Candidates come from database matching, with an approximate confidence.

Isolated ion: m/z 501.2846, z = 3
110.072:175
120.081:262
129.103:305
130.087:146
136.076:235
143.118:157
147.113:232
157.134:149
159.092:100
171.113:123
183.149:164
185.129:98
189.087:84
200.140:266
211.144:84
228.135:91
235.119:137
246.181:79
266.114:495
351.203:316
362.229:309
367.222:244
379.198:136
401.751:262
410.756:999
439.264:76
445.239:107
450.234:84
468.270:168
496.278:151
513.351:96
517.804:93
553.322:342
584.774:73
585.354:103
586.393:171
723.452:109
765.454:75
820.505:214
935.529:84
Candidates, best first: {"EGPLAVDPHGIGIVK": "99%"}
Monoisotopic mass: 1500.8300 Da; Error: +1.3 ppm; Cleavages seen: 9 of 14; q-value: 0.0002; Neutral mass: 1500.832 Da
Fragment annotation:
mz,ion
110.072,imm H
129.103,y1-H2O
130.087,y1-NH3
143.118,int AV-CO
147.113,y1
157.134,int LA-CO
171.113,int AV
183.149,int PL-CO
185.129,int LA
211.144,int PL
228.135,int GIG
235.119,int PH
246.181,y2
266.114,b3-H2O
362.229,y7^2
379.198,b4-H2O
410.756,y8^2
439.264,y13^3
450.234,b5-H2O
468.270,y9^2
496.278,int PLAVD
517.804,y10^2
553.322,y11^2
586.393,y6
723.452,y7
820.505,y8
935.529,y9

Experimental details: The material is from Drosophila melanogaster. Sample details: strain: S2R+; material: cells; genotype: control knockdown (lacZ dsRNA). Proteins were subjected to digestion with trypsin. Setup: Q Exactive Plus, HCD.